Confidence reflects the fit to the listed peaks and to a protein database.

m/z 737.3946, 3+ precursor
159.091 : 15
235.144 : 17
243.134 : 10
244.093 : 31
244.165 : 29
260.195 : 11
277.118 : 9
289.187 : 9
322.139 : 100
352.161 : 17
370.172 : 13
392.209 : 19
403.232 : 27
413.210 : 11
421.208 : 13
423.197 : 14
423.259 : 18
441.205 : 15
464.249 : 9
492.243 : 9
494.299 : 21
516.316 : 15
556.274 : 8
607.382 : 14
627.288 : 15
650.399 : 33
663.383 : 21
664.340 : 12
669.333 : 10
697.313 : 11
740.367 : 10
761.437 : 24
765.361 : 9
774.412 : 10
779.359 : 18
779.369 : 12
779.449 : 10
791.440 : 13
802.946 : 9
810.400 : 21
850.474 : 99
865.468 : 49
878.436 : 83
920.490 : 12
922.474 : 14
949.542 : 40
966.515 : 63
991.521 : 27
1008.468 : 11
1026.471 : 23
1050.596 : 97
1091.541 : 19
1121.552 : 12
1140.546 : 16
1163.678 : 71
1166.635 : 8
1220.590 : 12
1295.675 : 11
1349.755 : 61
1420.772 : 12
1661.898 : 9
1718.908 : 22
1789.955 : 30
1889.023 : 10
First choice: TGYVAGGPSAWLTVAEGIVHPK (prob. 99%)
Modifications: none | Elemental formula: C102H156N26O29 | Explained intensity: 47%
Peaks accounted for: {"b3": 322.139, "y8": 850.474, "y10": 1050.596, "y11": 1163.678, "y12": 1349.755, "y9": 949.542, "y6": 650.399, "y18": 1789.955, "y2": 244.165, "y7-18": 761.437, "y17": 1718.908, "immonium W": 159.091, "b4": 421.208, "y13": 1420.772, "y7": 779.449, "y19": 1889.023, "y15^2": 802.946, "b5": 492.243, "y16": 1661.898, "a5": 464.249}

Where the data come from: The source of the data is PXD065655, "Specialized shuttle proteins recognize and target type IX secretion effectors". Biological source: Flavobacterium johnsoniae. Recorded for this sample: strain: CJ1827 (streptomycin-resistant derivative of ATCC 17061); material: cell lysate; medium: Casitone Yeast Extract (CYE); extract: anti-GFP co-immunoprecipitation after DSSO cross-linking. The enzyme used for digestion was trypsin. Acquisition was done on Q Exactive Plus. These are deconvoluted peaks, so an ion of higher charge, the precursor included, can appear at its 1+ m/z.